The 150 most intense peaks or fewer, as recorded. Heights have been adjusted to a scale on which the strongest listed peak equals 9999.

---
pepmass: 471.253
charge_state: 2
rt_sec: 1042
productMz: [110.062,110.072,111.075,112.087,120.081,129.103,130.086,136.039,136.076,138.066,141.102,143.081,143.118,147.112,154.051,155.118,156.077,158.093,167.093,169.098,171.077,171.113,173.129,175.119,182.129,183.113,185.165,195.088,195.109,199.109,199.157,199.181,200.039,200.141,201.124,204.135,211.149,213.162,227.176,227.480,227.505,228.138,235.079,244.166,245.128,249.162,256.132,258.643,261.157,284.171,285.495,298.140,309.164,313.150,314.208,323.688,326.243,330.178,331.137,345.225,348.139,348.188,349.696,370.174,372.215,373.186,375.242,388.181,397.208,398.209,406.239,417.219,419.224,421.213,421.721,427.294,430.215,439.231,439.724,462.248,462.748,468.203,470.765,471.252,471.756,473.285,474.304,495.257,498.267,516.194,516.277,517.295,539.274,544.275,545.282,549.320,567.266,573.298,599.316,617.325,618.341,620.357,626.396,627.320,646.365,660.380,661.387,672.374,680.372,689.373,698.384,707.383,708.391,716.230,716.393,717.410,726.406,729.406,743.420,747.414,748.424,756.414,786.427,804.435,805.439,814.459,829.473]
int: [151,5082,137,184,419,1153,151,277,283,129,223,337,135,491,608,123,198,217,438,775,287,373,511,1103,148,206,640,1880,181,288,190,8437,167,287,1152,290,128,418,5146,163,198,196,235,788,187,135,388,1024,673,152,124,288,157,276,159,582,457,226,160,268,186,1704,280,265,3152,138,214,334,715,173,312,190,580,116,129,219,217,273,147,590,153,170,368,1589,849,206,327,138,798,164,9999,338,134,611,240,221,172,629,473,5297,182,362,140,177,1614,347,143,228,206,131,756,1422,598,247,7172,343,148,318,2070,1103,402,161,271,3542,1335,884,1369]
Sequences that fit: {"HGSWVISR": "99%"}
Modifications: none
Chemical formula: C42H64N14O11
Monoisotopic mass: 940.4879 Da
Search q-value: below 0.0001
Observed mass: 940.491 Da
Stretches of unproven order: I6-S7
Explained peaks:
m/z 175.119: y1
m/z 375.242: y3
m/z 474.304: y4
m/z 660.380: y5
m/z 747.414: y6
m/z 804.435: y7
m/z 195.088: b2
m/z 468.203: b4
m/z 567.266: b5
m/z 158.093: y1-NH3
m/z 245.128: y2-NH3
m/z 729.406: y6-H2O
m/z 786.427: y7-H2O
m/z 167.093: a2
m/z 539.274: a5
m/z 462.248: parent-H2O++
m/z 471.252: parent++
m/z 110.072: immonium H
m/z 112.087: immonium R-NH3
m/z 111.075: immonium H M+1
m/z 462.748: parent-H2O++ M+1
m/z 471.756: parent++ M+1
m/z 661.387: y5 M+1
m/z 748.424: y6 M+1
m/z 805.439: y7 M+1
Likely also present: LLVTPASGGK/2 at m/z 471.78, with y1 147.112, y2 204.135, b2 227.176, y3 261.157, b3 326.243, y4 348.188, y5 419.224, b4 427.294, y6 516.277, y7 617.325, y8 716.393, y9 829.473

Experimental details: Organism(s): Bos taurus. The sample: strain: Holstein; material: rumen epithelium. Cleaved with trypsin. Spectra were recorded on Q Exactive HF using HCD fragmentation.